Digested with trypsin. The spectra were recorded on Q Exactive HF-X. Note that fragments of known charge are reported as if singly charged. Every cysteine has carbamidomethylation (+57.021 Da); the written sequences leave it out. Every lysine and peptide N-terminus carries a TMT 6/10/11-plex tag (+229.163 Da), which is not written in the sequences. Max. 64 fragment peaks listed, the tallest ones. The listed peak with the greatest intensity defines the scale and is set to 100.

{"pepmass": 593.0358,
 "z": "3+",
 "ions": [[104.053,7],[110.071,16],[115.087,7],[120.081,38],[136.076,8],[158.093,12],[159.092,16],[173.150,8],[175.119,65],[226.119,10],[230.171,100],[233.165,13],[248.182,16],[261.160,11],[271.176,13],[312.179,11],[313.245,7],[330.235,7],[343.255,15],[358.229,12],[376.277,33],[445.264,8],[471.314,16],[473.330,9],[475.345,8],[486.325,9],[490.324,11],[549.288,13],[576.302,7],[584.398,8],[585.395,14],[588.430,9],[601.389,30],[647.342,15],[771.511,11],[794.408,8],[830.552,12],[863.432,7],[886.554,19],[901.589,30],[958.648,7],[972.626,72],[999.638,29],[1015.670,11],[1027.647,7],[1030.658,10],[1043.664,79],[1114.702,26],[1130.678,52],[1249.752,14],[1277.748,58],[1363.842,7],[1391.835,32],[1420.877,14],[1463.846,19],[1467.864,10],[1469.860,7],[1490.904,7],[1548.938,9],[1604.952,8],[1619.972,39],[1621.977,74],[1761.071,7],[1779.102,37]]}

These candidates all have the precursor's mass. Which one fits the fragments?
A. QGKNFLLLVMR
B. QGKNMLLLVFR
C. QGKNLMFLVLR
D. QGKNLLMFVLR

Answer: C
In terms of matched b and y ions, the counts are 3 for A, 4 for B, 6 for C and 4 for D.

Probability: 99%
Fragment ions: M immonium at 104.05, F immonium at 120.08, y1-NH3 at 158.09, y1 at 175.12, whole tag at 230.17, y2-NH3 at 271.18, a1 at 330.24, b1 at 358.23, int. KNL at 585.40, b4 at 886.55, b5 at 999.64, b6 at 1130.68, a7 at 1249.75, b7 at 1277.75